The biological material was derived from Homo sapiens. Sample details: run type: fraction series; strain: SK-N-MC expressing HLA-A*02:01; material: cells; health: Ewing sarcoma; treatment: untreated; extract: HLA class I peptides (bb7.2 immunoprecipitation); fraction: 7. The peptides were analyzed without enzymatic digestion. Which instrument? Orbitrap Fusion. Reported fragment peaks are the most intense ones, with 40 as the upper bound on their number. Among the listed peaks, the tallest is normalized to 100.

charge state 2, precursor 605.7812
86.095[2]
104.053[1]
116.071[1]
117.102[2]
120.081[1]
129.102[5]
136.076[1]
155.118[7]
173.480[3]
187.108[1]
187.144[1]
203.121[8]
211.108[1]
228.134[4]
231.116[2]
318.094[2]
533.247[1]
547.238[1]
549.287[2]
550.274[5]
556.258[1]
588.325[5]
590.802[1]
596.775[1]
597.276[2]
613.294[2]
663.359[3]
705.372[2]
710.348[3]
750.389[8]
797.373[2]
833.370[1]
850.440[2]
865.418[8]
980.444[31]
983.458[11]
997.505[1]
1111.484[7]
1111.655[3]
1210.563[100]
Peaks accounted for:
y4	550.274
y5 +I	663.359
y6 +S	750.389
y7 +D	865.418
y8 +D	980.444
y9 +M	1111.484
b2 +VM	231.116
y4-NH3	533.247
y9-H2O++	547.238
a2	203.121
p-H2O++	596.775
int(DDS)	318.094
immonium L/I	86.095
immonium M	104.053
immonium F	120.081
Likeliest peptide: VMDDSINNRF
Conf.: 99%
PTMs: none
Calculated mass: 1209.5448 Da
Bonds covered: 6 of 9
Protein: Transcription factor E2F5 (E2F5, Q15329)
Species: Homo sapiens
Neutral mass: 1209.548 Da
Order taken from the database: N7-F10